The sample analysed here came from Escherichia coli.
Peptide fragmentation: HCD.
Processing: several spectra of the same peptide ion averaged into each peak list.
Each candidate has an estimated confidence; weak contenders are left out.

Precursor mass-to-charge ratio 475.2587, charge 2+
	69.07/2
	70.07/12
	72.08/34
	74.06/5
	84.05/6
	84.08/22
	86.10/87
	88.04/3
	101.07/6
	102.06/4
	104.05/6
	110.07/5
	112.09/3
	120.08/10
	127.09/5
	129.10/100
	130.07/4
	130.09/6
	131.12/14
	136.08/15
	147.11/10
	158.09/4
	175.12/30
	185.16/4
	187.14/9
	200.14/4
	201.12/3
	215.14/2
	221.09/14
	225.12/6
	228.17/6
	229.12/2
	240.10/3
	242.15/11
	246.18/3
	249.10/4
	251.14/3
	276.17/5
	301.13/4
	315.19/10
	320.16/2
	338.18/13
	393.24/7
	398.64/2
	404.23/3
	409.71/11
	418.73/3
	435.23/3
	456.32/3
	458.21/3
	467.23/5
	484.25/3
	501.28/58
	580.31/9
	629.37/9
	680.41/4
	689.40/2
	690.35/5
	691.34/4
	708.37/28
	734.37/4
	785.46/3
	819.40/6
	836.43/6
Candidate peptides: {"IQQLEYR": "99%"}
Intensity explained: 38%; From protein: Exodeoxyribonuclease 7 large subunit (xseA, P04994); Location: 364-370; Protein's organism: Escherichia coli
Peak labels: 175.12 [y1 +R], 338.18 [y2 +Y], 467.23 [y3 +E], 580.31 [y4 +L], 708.37 [y5 +Q], 836.43 [y6 +Q], 242.15 [b2 +IQ], 158.09 [y1-17], 690.35 [y5-18], 691.34 [y5-17], 819.40 [y6-17], 409.71 [y6-18(2+)], 225.12 [b2-17], 84.05 [immonium E-18], 86.10 [immonium L/I], 101.07 [immonium Q], 102.06 [immonium E], 112.09 [immonium R-17], 136.08 [immonium Y]